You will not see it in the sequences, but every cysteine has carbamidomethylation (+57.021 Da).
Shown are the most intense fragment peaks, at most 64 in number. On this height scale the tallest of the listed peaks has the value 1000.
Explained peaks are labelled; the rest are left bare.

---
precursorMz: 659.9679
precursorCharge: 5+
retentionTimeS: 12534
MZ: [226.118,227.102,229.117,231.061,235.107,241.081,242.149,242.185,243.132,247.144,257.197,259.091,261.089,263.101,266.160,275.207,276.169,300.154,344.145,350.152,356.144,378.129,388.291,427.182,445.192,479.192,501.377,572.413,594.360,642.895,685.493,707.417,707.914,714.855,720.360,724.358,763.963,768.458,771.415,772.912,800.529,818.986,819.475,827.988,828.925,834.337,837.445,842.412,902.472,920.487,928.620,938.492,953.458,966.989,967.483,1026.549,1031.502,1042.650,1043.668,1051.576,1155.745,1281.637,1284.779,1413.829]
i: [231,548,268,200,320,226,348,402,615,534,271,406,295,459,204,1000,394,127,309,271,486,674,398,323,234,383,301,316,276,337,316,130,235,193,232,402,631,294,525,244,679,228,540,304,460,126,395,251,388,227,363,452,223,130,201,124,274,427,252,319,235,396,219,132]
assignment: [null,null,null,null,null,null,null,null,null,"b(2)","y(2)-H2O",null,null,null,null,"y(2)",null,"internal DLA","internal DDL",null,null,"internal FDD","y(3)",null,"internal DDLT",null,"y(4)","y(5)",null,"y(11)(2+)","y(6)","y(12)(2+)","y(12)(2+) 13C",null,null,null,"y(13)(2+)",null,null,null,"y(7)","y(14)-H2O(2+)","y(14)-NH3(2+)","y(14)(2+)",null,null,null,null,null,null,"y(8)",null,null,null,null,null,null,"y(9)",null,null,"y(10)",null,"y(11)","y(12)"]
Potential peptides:
  VFDDLTLHKTDLEIQIEELNKDLALLKK isolated at M+1 (prob. 90%)
Protein: Keratin, type I cytoskeletal 20 (KRT20, P35900)

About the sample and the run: Species sampled: Homo sapiens. Sample conditions: material: colon mucosa biopsy; clinical group: rheumatoid arthritis, gastrointestinal healthy; method: label-free LC-MS/MS, Q Exactive Plus, positive DDA. Protease: trypsin. The method of fragmentation was HCD.